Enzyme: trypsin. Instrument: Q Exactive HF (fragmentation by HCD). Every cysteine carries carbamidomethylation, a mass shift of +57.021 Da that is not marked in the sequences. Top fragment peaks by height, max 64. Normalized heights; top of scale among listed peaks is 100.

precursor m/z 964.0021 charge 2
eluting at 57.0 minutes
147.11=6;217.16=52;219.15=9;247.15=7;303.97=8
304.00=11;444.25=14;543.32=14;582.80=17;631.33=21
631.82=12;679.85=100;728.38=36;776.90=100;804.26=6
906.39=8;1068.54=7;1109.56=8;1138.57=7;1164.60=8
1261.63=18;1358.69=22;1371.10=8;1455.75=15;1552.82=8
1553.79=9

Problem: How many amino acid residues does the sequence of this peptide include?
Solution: Length: 19 residues.

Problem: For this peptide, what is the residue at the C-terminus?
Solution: K (lysine).

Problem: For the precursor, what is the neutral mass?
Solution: 1925.990 Da, found by subtracting 1.00728 from the m/z and multiplying the difference by 2.

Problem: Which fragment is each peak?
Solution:
| m/z | ion |
|---|---|
| 776.90 | y16++ |
| 679.85 | y14++ |
| 728.38 | y15++ |
| 1358.69 | y14+ |
| 631.33 | y13++ |
| 1261.63 | y13+ |
| 582.80 | y12++ |
| 1455.75 | y15+ |
| 444.25 | y4+ |
| 543.32 | y5+ |
| 219.15 | a2+ |
| 1164.60 | y12+ |
| 1552.82 | y16+ |
| 247.15 | b2+ |
| 147.11 | y1+ |

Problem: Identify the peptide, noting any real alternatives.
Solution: VFQPPPPPPAPSGDVPAEK
How sure: 0.99

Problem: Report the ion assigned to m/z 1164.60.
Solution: The ion at m/z 1164.60 is y12+, corresponding to the last 12 residues (PPAPSGDVPAEK), charge 1+.